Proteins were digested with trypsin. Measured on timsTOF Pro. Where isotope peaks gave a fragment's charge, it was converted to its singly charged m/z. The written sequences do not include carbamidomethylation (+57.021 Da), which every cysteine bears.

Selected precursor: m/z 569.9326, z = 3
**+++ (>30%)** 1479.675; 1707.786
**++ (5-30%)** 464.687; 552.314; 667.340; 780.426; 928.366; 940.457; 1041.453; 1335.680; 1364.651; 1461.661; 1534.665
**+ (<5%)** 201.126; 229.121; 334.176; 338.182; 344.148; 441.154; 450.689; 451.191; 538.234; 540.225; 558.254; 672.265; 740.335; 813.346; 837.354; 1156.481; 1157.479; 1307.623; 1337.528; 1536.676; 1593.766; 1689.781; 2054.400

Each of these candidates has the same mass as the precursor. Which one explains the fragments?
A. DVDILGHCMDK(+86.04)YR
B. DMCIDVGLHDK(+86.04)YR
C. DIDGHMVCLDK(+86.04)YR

C (DIDGHMVCLDK(+86.04)YR).

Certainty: fairly confident
Marked peaks: 1479.68 y11, 1707.79 p, 667.34 y4, 780.43 y5, 940.46 y6, 1364.65 y10, 552.31 y3, 928.37 b8, 1041.45 b9, 464.69 b8++, 1461.66 y11-H2O, 338.18 y2, 1307.62 y9, 1157.48 b10 isotope, 1156.48 b10, 441.15 int DGHM, 538.23 b5, 740.34 y11++, 344.15 b3, 201.13 a2, 334.18 y4++, 229.12 b2